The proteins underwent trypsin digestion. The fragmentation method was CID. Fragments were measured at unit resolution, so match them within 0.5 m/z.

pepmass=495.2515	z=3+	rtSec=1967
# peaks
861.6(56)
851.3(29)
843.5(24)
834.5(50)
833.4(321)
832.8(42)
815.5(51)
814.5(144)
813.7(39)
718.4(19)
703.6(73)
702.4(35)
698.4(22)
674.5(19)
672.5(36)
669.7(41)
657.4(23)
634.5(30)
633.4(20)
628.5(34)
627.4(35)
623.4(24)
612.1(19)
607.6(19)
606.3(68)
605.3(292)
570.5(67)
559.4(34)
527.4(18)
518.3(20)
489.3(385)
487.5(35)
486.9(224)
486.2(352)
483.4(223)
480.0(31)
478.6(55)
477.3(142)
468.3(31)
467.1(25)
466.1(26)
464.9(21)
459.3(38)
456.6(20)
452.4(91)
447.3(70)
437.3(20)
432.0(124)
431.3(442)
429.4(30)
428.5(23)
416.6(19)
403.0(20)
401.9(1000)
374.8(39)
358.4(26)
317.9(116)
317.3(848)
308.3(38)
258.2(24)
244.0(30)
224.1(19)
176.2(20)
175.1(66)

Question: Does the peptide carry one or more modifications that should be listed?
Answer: No modification to report.

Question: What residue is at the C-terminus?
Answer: Lysine [K].

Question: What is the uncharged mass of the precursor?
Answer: By the relation M = (m/z − 1.00728) × 3, M is 1482.733 Da.

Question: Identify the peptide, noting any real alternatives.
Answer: ESKYDLDFKNPK [confident]

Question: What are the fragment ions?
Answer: y4 at 486.2; y7 at 861.6; y7^2 at 431.3; y9^2 at 570.5; y10^2 at 634.5; y11^3 at 452.4; b5 at 623.4; b7 at 851.3; b5-18 at 605.3; b7-18 at 833.4; a3 or y5^2 at 317.3; b7-18 isotope at 834.5